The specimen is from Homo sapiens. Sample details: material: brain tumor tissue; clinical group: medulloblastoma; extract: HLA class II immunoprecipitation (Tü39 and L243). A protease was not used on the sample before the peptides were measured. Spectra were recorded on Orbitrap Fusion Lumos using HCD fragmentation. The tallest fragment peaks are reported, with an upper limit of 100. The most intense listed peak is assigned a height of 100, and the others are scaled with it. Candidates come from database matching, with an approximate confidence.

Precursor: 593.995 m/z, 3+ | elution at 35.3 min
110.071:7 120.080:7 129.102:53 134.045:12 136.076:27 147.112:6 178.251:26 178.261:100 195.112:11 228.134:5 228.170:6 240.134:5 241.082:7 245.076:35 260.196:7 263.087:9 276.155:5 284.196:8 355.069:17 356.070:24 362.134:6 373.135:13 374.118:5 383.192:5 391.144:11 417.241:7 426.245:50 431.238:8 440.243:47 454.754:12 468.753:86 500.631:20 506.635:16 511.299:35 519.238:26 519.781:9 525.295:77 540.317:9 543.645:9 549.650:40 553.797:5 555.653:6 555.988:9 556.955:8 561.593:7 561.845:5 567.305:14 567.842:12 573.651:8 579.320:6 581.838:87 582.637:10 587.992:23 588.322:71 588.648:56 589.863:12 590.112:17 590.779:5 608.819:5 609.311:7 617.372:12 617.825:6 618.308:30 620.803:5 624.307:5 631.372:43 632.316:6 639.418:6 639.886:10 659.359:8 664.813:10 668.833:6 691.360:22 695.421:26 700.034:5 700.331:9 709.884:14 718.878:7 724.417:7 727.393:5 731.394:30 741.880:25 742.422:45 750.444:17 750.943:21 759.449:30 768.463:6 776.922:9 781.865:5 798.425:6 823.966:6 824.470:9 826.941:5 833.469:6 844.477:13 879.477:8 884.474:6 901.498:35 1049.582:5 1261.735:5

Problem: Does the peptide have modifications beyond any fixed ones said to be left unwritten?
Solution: None.

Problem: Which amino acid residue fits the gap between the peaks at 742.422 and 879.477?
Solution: Subtraction gives 137.055, which matches the residue mass of histidine (H) (137.059).

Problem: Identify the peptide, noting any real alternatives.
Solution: GGIVRTGTHGLLVKQED - 99%

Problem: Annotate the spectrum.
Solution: 581.84 -> b12^2; 468.75 -> b10^2; 525.30 -> b11^2; 588.32 -> prec-NH3^3; 440.24 -> b9^2; 742.42 -> b8; 631.37 -> b13^2; 901.50 -> y8; 245.08 -> y2-H2O; 731.39 -> y6; 759.45 -> b15^2; 618.31 -> y5; 695.42 -> b14^2; 519.24 -> y4; 587.99 -> prec-H2O^3; 750.94 -> b15-H2O^2 13C; 750.44 -> b15-H2O^2; 844.48 -> y7; 373.14 -> y3-H2O; 134.05 -> y1; 391.14 -> y3; 776.92 -> y14^2; 519.78 -> y9^2; 824.47 -> b16^2 13C; 263.09 -> y2; 431.24 -> b9-H2O^2; 879.48 -> b9; 284.20 -> int. GLL; 110.07 -> immonium H; 718.88 -> y13-NH3^2; 228.17 -> int. VK; 833.47 -> y15^2; 884.47 -> y8-NH3; 823.97 -> b16^2; 374.12 -> y3-NH3; 727.39 -> y13^2; 228.13 -> b3; 1049.58 -> b11; 1261.74 -> b13

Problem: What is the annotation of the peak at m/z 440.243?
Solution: The signal at m/z 440.243 corresponds to b9^2, namely the first 9 residues (GGIVRTGTH), charge 2+.